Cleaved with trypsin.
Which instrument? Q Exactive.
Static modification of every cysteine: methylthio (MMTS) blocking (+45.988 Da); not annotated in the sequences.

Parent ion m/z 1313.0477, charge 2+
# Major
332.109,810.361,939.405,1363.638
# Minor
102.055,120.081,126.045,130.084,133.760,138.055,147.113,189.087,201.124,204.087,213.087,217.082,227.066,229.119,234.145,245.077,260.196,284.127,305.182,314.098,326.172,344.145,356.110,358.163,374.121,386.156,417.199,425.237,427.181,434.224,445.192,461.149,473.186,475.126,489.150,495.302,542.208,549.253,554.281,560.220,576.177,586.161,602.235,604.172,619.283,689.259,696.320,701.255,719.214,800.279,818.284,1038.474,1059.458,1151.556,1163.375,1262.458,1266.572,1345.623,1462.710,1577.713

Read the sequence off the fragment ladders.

The 2+ precursor ion, m/z 1313.0477, has neutral mass 2624.081 Da.

Stepping through the y ions from the C-terminus, beginning from water plus a proton (19.018):
y1 147.113: +128.095 = K
y2 234.145: +87.032 = S
y3 305.182: +71.037 = A
y4 434.224: +129.042 = E
y5 549.253: +115.029 = D
y6 696.320: +147.067 = F
y7 810.361: +114.041 = N
y8 939.405: +129.044 = E
y9 1038.474: +99.069 = V
y10 1151.556: +113.082 = L/I
y11 1266.572: +115.016 = D
y12 1363.638: +97.066 = P
y13 1462.710: +99.072 = V
Final y -> MH+: 1162.38 = a gap that this step does not resolve

The b ions, taken from the N-terminus, build up from a proton (1.007):
b2 217.082: +216.075 = maybe D + T, or E + S; order not shown
b3 332.109: +115.027 = D
b4 445.192: +113.083 = L/I
b5 560.220: +115.028 = D
b6 689.259: +129.039 = E
b? 1163.375: +474.116 = a gap that this step does not resolve
b? 1262.458: +99.083 = V

These steps get as far as [gap 216.075]DLDE[gap 474.116]VPDLVENFDEASK, leaving the gaps open. I and L are not distinguished.

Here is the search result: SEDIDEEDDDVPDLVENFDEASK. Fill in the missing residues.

- SE: calculated 216.075, observed 216.075
- EDDD: calculated 474.123, observed 474.116
The whole peptide comes to 2624.077 Da, against 2624.081 measured.

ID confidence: 99%
Peak assignments: 102.055 is immonium E; 120.081 is immonium F; 130.084 is y1-NH3; 147.113 is y1; 189.087 is a2; 201.124 is internal-DI-CO; 213.087 is internal-PD; 217.082 is b2; 227.066 is internal-ED-H2O; 229.119 is internal-DI; 234.145 is y2; 245.077 is internal-ED; 305.182 is y3; 314.098 is b3-H2O; 326.172 is internal-PDL; 332.109 is b3; 344.145 is internal-DID; 356.110 is internal-DEE-H2O; 358.163 is internal-EDI; 374.121 is internal-DEE; 417.199 is y4-NH3; 425.237 is internal-VPDL; 427.181 is b4-H2O; 434.224 is y4; 445.192 is b4; 473.186 is internal-EDID; 489.150 is internal-DEED; 542.208 is b5-H2O; 549.253 is y5; 554.281 is internal-PDLVE; 560.220 is b5; 689.259 is b6; 696.320 is y6; 810.361 is y7; 939.405 is y8; 1038.474 is y9; 1151.556 is y10; 1163.375 is b10; 1262.458 is b11; 1266.572 is y11; 1345.623 is y12-H2O; 1363.638 is y12; 1462.710 is y13